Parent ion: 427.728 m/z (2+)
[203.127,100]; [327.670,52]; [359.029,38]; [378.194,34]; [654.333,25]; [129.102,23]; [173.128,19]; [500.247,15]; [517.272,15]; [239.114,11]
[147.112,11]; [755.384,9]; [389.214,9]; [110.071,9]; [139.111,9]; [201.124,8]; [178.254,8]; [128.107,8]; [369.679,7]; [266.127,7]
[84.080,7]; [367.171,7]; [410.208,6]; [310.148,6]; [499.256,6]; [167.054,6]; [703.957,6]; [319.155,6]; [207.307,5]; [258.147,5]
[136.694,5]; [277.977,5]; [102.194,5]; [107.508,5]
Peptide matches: {"VTHQNQK": 0.99}
Molecular formula: C35H59N13O12 | Calculated monoisotopic mass: 853.4406 Da | Matched intensity: 56% | Bond coverage: 5 of 6 | Precursor neutral mass: 853.441 Da | Residues whose order the peaks leave open: N5-Q6
Explained peaks: y1 147.112, y3 389.214, y4 517.272, y5 654.333, y5²⁺ 327.670, y6 755.384, y6²⁺ 378.194, b2 201.124, y1-H2O 129.102, y2-NH3 258.147, y4-NH3 500.247, y5-NH3²⁺ 319.155, y6-NH3²⁺ 369.679, a2 173.128, int(TH) 239.114, int(HQ) 266.127, int(THQ) 367.171, immonium K-NH3 84.080, immonium H 110.071

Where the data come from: Sample details: organism: Saccharomyces cerevisiae. The enzyme used for digestion was trypsin. Peptides were fragmented with HCD.